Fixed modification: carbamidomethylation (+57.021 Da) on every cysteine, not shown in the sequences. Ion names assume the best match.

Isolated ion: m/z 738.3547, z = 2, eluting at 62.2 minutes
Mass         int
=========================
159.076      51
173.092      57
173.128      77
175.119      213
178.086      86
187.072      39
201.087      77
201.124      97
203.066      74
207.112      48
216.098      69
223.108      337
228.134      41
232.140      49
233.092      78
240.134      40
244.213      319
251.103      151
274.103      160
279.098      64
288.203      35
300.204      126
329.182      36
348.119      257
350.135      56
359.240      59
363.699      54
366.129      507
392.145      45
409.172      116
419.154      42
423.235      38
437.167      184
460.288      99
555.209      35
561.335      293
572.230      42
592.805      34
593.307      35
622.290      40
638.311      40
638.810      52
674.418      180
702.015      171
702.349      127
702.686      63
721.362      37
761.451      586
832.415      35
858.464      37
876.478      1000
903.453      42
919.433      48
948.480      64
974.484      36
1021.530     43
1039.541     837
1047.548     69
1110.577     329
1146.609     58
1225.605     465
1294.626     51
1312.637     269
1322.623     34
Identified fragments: 876.478: y8; 1039.541: y9; 761.451: y7; 366.129: b3; 1225.605: y11; 223.108: a2; 1110.577: y10; 561.335: y5; 1312.637: y12; 348.119: b3-H2O; 175.119: y1; 437.167: b4; 674.418: y6; 274.103: int(SDA); 251.103: b2; 409.172: a4; 460.288: y4; 201.124: int(SL); 233.092: b2-H2O; 173.128: int(SL-CO); 203.066: int(SD); 279.098: int(YD); 359.240: y3; 173.092: int(TA); 350.135: int(DAY); 1294.626: y12-H2O; 159.076: int(DA-CO); 1021.530: y9-H2O; 419.154: b4-H2O; 187.072: int(DA); 858.464: y8-H2O; 288.203: y2
Proposed peptide: YSDAYDSLTTAIR (secure)
Elemental formula: C64H98N16O24 | Calculated mass: 1474.6940 Da | Cleavages seen: 12 of 12 | Organism: Entamoeba histolytica | Precursor neutral mass: 1474.695 Da | Residues the ladder does not order: none

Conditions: Material from Entamoeba histolytica HM-1:IMSS was analysed. Recorded for this sample: strain: HM-1:IMSS; material: trophozoites; genotype: empty vector (pEhEx-HA mock); treatment: DSP crosslinking; medium: BIS medium; extract: anti-HA co-immunoprecipitation eluate. Digestion protease: trypsin. Measurements were performed with Orbitrap Fusion Lumos as the instrument.